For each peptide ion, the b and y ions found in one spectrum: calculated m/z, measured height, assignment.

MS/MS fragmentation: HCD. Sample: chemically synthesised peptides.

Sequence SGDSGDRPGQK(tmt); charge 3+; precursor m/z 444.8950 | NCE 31
145.061 27 b2
260.088 14 b3
376.276 3 y1
407.758 16 y5^2+
465.272 4 y6^2+
493.783 56 y7^2+
537.299 100 y8^2+
594.812 60 y9^2+
623.323 40 y10^2+
658.409 5 y4

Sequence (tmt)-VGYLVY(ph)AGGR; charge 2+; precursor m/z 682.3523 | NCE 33
175.119 40 y1
232.140 27 y2
289.162 15 y3
329.239 94 b1
360.199 18 y4
386.260 25 b2
549.323 55 b3
603.229 25 y5
662.407 52 b4
702.297 29 y6
761.476 64 b5
815.381 33 y7
978.444 14 y8
1004.506 28 b6
1035.466 100 y9
1075.543 24 b7
1132.564 17 b8
1189.586 27 b9

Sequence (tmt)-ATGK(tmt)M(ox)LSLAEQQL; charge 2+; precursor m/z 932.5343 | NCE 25
260.160 7 y2
301.207 7 b1
388.219 7 y3
402.255 3 b2
538.831 4 b6^2+
582.347 6 b7^2+
588.299 3 y5
638.889 18 b8^2+
674.407 20 b9^2+
701.383 2 y6
738.928 38 b10^2+
788.415 2 y7
802.958 62 b11^2+
816.534 4 b4
866.987 100 b12^2+
901.499 5 y8
963.570 3 b5
1076.654 5 b6
1163.686 4 b7
1276.770 4 b8
1347.807 5 b9
1462.814 3 y11
1476.850 8 b10
1563.861 3 y12

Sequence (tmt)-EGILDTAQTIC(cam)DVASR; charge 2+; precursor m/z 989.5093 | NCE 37
175.119 34 y1
262.151 7 y2
333.188 13 y3
359.213 42 b1
416.234 53 b2
432.257 100 y4
529.318 54 b3
547.283 10 y5
642.402 26 b4
707.314 11 y6
757.429 77 b5
820.398 9 y7
858.477 23 b6
921.446 13 y8
929.514 25 b7
1049.504 9 y9
1057.573 19 b8
1120.542 16 y10
1158.620 13 b9
1221.589 64 y11
1271.704 4 b10
1336.616 22 y12
1449.700 21 y13
1546.762 12 b12
1562.784 3 y14
1619.806 17 y15
1645.830 3 b13
1803.900 5 b15

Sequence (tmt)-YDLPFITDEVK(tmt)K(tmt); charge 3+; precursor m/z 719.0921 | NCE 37
367.270 6 y2^2+
376.276 23 y1
393.234 13 b1
416.805 16 y3^2+
481.326 70 y4^2+
508.260 100 b2
538.839 7 y5^2+
589.363 13 y6^2+
621.345 56 b3
645.905 10 y7^2+
733.534 13 y2
767.966 64 y9^2+
824.508 28 y10^2+
832.602 7 y3
865.466 24 b5
882.021 11 y11^2+
890.500 9 b11^2+
961.645 8 y4
978.550 11 b6
1076.672 10 y5
1079.597 3 b7
1177.719 20 y6
1194.624 18 b8
1290.803 5 y7
1323.667 5 b9
1422.735 2 b10
1437.872 3 y8
1534.925 9 y9

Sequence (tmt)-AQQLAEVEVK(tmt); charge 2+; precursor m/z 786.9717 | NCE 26
301.207 47 b1
376.276 100 y1
429.266 44 b2
475.344 91 y2
557.324 48 b3
604.387 56 y3
670.409 68 b4
703.455 70 y4
741.446 51 b5
832.498 50 y5
870.488 61 b6
903.535 73 y6
969.557 47 b7
1016.619 35 y7
1098.599 69 b8
1144.677 23 y8
1197.668 41 b9
1272.736 32 y9

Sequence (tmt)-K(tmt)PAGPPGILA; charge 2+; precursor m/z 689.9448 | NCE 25
203.139 5 y2
455.300 7 b5^2+
470.297 2 y5
532.337 12 b7^2+
567.350 8 y6
587.428 16 b1
588.879 97 b8^2+
624.372 3 y7
645.421 100 b9^2+
755.518 2 b3
792.461 8 y9
812.539 6 b4
1176.750 2 b8

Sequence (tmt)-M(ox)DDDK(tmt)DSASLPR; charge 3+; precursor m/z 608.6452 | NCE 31
175.119 18 y1
272.172 10 y2
377.206 4 b1
385.256 3 y3
472.288 5 y4
492.233 9 b2
540.276 5 b5^2+
543.325 4 y5
551.825 100 y8^2+
597.789 50 b6^2+
607.260 15 b3
630.357 70 y6
641.305 5 b7^2+
666.852 46 y10^2+
676.824 7 b8^2+
720.340 22 b9^2+
722.286 18 b4
724.365 28 y11^2+
745.384 24 y7
776.882 32 b10^2+
825.408 12 b11^2+

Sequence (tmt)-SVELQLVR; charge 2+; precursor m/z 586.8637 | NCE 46
175.119 100 y1
274.187 10 y2
317.202 33 b1
387.271 4 y3
416.271 32 b2
515.330 4 y4
545.313 88 b3
628.414 14 y5
658.397 39 b4
757.457 5 y6
786.456 27 b5
856.525 4 y7

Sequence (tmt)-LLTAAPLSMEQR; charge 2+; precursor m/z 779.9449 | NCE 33
175.119 31 y1
303.178 70 y2
343.254 100 b1
432.220 4 y3
456.338 63 b2
557.386 38 b3
563.261 2 y4
628.423 52 b4
650.293 5 y5
699.460 99 b5
763.377 2 y6
796.513 3 b6
860.429 58 y7
909.597 11 b7
931.467 28 y8
996.629 11 b8
1002.504 30 y9
1103.551 53 y10
1127.670 5 b9
1216.635 61 y11
1256.712 19 b10
1384.771 7 b11

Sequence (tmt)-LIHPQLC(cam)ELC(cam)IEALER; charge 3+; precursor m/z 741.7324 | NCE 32
175.119 12 y1
297.202 9 b3^2+
304.162 3 y2
343.254 12 b1
345.729 3 b4^2+
409.758 65 b5^2+
417.246 4 y3
456.338 37 b2
466.300 27 b6^2+
488.283 15 y4
546.315 14 b7^2+
593.397 100 b3
610.837 29 b8^2+
617.325 16 y5
667.379 14 b9^2+
690.450 1 b4
730.409 17 y6
747.394 9 b10^2+
803.936 2 b11^2+
815.900 37 y13^2+
818.509 5 b5
884.429 1 y14^2+
890.440 36 y7
903.976 4 b13^2+
931.593 3 b6
1003.524 24 y8
1132.567 19 y9
1220.666 1 b8
1292.597 33 y10
1333.750 1 b9
1405.681 28 y11
1533.740 2 y12
1630.793 2 y13

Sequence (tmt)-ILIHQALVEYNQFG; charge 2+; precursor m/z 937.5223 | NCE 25
223.108 2 y2
343.254 3 b1
351.166 5 y3
456.338 3 b2
465.209 4 y4
509.834 17 b7^2+
559.368 18 b8^2+
569.422 8 b3
623.890 38 b9^2+
628.273 4 y5
705.421 22 b10^2+
706.481 9 b4
757.315 4 y6
762.443 38 b11^2+
826.472 100 b12^2+
834.540 10 b5
856.384 2 y7
900.006 32 b13^2+
905.577 9 b6
1018.661 16 b7
1117.729 24 b8
1246.772 17 b9
1305.622 2 y11
1409.835 9 b10
1523.878 6 b11

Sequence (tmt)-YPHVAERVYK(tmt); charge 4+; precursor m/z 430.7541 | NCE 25
314.176 58 b3^2+
361.536 2 b7^3+
363.710 9 b4^2+
376.276 6 y1
393.234 29 b1
397.758 4 y4^2+
399.229 2 b5^2+
443.261 4 y9^3+
462.279 8 y5^2+
463.750 1 b6^2+
490.286 22 b2
497.798 95 y6^2+
539.339 6 y2
547.332 100 y7^2+
615.861 7 y8^2+
627.345 17 b3
638.407 2 y3
664.388 2 y9^2+

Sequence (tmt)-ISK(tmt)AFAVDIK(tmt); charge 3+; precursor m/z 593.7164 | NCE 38
343.254 21 b1
376.276 37 y1
394.276 16 b3^2+
429.794 28 b4^2+
430.286 16 b2
489.360 83 y2
503.328 54 b5^2+
538.847 49 b6^2+
588.381 26 b7^2+
604.387 33 y3
645.895 100 b8^2+
675.431 5 y8^2+
702.437 12 b9^2+
703.455 20 y4
718.948 28 y9^2+
774.492 15 y5
787.544 2 b3
858.581 2 b4
921.561 9 y6
992.598 5 y7
1005.650 2 b5
1076.687 2 b6
1175.755 2 b7
1290.782 5 b8